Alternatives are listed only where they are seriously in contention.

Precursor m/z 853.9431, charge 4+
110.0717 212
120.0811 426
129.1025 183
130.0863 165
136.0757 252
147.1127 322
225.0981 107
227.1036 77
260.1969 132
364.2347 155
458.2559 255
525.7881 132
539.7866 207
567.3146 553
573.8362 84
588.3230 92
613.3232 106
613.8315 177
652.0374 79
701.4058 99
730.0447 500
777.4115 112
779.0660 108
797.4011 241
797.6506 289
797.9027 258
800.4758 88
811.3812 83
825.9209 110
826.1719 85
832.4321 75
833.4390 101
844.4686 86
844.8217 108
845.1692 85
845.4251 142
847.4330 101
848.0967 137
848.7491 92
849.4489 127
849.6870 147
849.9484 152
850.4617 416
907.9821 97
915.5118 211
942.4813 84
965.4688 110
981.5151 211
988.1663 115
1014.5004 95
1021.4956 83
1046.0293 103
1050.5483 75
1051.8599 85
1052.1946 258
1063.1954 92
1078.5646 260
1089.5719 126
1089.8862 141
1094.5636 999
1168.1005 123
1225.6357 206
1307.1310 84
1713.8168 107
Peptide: ILHSHLVDYFPEFDGPQRDAQAAREFILK
Assignment confidence: confident, 99%
Modifications: none; Formula: C157H234N42O44; Theoretical neutral mass: 3411.7364 Da; Precursor error: +2.0 ppm; Matched intensity: 77%; Protein: Guanine nucleotide-binding protein subunit alpha-11 (Gna11, P21278); Location: 283-311; Precursor neutral mass: 3411.743 Da
Fragment matches: y1 +K = 147.11; y2 +L = 260.20; y10++ = 573.84; y15++ = 850.46; y15+++ = 567.31; y16++ +D = 907.98; y17++ +F = 981.52; y18++ +E = 1046.03; y19++ +P = 1094.56; y19+++ = 730.04; y20++ +F = 1168.10; y20+++ = 779.07; y22++ +DY = 1307.13; y24+++ +LV = 942.48; y25+++ +H = 988.17; y27++++ +HS = 797.40; b3 +ILH = 364.23; b5 +SH = 588.32; b6 +L = 701.41; b7 +V = 800.48; b8 +D = 915.51; b8++ = 458.26; b9 +Y = 1078.56; b9++ = 539.79; b10 +F = 1225.64; b10++ = 613.32; b14 = 1713.82; b27+++ = 1051.86; y1-H2O = 129.10; y1-NH3 = 130.09; p-H2O++++ = 849.45; p-NH3++++ = 849.69; HS internal = 225.10; PE internal = 227.10; imm. H = 110.07; imm. F = 120.08; imm. Y = 136.08; y27++++ 13C = 797.65; y27++++ 13C2 = 797.90; b27+++ 13C = 1052.19

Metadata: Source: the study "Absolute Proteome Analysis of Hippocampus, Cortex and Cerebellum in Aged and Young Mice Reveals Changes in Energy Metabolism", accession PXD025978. In terms of species, the sample is from Mus musculus. Recorded for this sample: strain: C57BL/10J; extract: SDS lysate, MED FASP LysC and trypsin digest. The peptides result from digestion with trypsin. Measured on Q Exactive HF (HCD).